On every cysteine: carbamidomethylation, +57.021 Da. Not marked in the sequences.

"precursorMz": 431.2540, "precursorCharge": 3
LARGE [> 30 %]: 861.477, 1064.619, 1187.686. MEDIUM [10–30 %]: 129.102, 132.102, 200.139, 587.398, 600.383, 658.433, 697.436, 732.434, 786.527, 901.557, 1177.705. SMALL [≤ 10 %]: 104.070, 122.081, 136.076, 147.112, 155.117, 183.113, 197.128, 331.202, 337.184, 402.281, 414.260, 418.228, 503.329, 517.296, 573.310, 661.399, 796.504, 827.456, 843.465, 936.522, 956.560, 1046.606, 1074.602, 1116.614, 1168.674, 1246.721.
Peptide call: NLYDKAGKVRK - near certain
Mods: none
Molecular formula: C57H98N18O16
Calculated monoisotopic mass: 1290.7408 Da
Error: -0.5 ppm
Matched intensity: 48%
Cleavages seen: 8 of 10
Protein: Dolichyl-diphosphooligosaccharide--protein glycosyltransferase subunit STT3B (STT3B, Q8TCJ2)
Position in protein: 509-519
Taxon: Homo sapiens
Precursor neutral mass: 1290.740 Da
Residues the ladder does not order: G7-K8, V9-R10
Peak identities: {"129.102": "y(1)-H2O", "136.076": "immonium Y", "147.112": "y(1)", "200.139": "a(2)", "402.281": "y(3)", "587.398": "y(5)", "658.433": "y(6)", "786.527": "y(7)", "901.557": "y(8)", "1046.606": "y(9)-H2O", "1064.619": "y(9)", "1177.705": "y(10)"}

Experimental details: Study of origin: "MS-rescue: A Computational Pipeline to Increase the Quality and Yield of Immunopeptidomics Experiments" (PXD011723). Species sampled: Homo sapiens. Keep in mind that nobody digested this sample with a protease before measuring it. Measurements were performed with Orbitrap Fusion Lumos as the instrument.